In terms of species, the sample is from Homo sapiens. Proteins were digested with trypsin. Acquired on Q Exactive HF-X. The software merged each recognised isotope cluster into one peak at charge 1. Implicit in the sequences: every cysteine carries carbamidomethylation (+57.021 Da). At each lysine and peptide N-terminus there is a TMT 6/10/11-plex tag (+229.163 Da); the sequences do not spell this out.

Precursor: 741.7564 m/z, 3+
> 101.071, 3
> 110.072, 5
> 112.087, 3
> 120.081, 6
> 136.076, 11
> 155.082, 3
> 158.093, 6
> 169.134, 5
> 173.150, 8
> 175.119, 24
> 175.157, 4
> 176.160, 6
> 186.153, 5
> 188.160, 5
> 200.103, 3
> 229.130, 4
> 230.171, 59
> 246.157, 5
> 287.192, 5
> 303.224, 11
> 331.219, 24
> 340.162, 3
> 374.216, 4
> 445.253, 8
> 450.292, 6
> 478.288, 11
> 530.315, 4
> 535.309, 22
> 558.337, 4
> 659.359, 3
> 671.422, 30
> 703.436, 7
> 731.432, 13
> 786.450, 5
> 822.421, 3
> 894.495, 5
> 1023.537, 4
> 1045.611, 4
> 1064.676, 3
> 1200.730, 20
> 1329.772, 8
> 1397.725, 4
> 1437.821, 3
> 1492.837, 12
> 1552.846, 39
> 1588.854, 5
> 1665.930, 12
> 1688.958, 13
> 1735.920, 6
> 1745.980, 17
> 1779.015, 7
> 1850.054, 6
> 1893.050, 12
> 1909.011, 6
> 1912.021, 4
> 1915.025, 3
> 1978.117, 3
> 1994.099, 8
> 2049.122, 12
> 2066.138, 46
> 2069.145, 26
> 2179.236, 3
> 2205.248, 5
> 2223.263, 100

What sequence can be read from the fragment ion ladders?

Precursor neutral mass is 2222.247 Da (m/z 741.7564, charge state 3+).

The y ladder begins at 19.018 (water plus a proton) and is read from the C-terminus:
y1 175.119: +156.101 = R
y2 246.157: +71.038 = A
y3 374.216: +128.059 = Q
y4 445.253: +71.037 = A
y5 558.337: +113.084 = L/I
y6 671.422: +113.085 = L/I
y7 786.450: +115.028 = D
y9 1200.730: +414.280 = tentatively G + K(+229.16), order unknown
y10 1329.772: +129.042 = E
y11 1492.837: +163.065 = Y
y13 1688.958: +196.121 = tentatively P + V, order unknown
y14 1745.980: +57.022 = G
y15 1893.050: +147.070 = F
How far from the last y ion to MH+? 330.20 = T with the terminal +229.16

From a start of one proton (1.007), the b ions read from the N-terminal end:
b1 331.219: +330.212 = T with the terminal +229.16
b2 478.288: +147.069 = F
b3 535.309: +57.021 = G
b5 731.432: +196.123 = tentatively P + V, order unknown
b6 894.495: +163.063 = Y
b7 1023.537: +129.042 = E
b9 1437.821: +414.284 = tentatively G + K(+229.16), order unknown
b10 1552.846: +115.025 = D
b11 1665.930: +113.084 = L/I
b12 1779.015: +113.085 = L/I
b13 1850.054: +71.039 = A
b14 1978.117: +128.063 = Q
How far from the last b ion to MH+ minus water? 227.13 = tentatively A + R, or L/I + N, or Q + V, order unknown

What the steps support is TFG[196.123]YE[414.284]DLLAQAR; they leave the rest open. Leu and Ile weigh the same, so both are written L.

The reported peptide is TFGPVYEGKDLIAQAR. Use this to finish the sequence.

PV weighs 196.121, for the gap of 196.123.
GK[+229.1629] weighs 414.279, for the gap of 414.284.
Peptide mass: 2222.246 Da (calculated).

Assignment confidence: confident, 99%
Fragment ions: precursor 2223.263 | cleaved tag 230.171 | b10 1552.846 | y6 671.422 | y1 175.119 | b1 331.219 | b3 535.309 | y9 1200.730 | y14 1745.980 | y13 1688.958 | b5 731.432 | b11 1665.930 | y11 1492.837 | y15 1893.050 | a1 303.224 | b2 478.288 | Imm-Y 136.076 | y4 445.253 | y10 1329.772 | a5 703.436 | b12 1779.015 | Imm-F 120.081 | y1-NH3 158.093 | b13 1850.054 | a2 450.292 | b6 894.495 | y2 246.157 | y7 786.450 | y2-NH3 229.130 | y5 558.337 | internal GKD 530.315 | b7 1023.537 | y3 374.216 | internal AQ 200.103 | b14 1978.117 | internal GP 155.082 | Imm-Q 101.071 | internal EGKD 659.359 | b9 1437.821 | Imm-R-NH3 112.087